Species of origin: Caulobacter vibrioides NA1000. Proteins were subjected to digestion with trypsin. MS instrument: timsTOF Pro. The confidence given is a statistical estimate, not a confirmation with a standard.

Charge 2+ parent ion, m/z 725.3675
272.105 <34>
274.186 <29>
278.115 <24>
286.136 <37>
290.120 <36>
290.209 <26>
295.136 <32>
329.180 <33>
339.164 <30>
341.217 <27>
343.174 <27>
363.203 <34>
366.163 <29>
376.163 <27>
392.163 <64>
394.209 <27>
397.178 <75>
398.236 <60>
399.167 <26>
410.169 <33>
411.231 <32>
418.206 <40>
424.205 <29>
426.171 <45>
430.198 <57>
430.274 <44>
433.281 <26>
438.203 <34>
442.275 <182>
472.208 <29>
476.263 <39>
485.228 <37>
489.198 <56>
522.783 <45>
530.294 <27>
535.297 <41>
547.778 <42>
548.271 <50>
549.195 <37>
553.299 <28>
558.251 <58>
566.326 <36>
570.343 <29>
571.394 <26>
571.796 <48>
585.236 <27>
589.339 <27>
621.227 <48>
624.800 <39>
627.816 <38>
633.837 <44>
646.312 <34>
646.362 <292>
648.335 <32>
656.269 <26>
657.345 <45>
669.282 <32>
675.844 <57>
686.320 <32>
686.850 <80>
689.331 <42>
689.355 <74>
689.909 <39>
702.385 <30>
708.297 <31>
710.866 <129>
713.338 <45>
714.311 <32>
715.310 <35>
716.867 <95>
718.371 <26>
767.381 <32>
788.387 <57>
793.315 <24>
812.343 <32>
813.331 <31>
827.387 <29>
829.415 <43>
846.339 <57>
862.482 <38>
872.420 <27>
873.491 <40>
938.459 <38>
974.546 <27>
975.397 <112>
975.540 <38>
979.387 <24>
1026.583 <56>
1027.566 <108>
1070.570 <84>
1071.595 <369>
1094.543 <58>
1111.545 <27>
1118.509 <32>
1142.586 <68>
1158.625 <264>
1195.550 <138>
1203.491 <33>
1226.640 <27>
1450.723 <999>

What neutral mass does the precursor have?
The calculation (m/z − 1.00728) × 2 returns 1448.720 Da.

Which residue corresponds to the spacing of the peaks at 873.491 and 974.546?
A gap of 101.055 fits threonine (T), residue mass 101.048.

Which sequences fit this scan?
GSM[+15.9949]SPTNIGFAPVR - probable, 90%

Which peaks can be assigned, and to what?
274.186 y_2+ | 442.275 y_4+ | 589.339 y_5+ | 646.362 y_6+ | 873.491 y_8+ | 974.546 y_9+ | 1071.595 y_10+ | 1158.625 y_11+

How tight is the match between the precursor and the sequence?
The m/z calculates to 725.3614, so the error is +8.4 ppm.

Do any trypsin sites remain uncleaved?
No missed sites.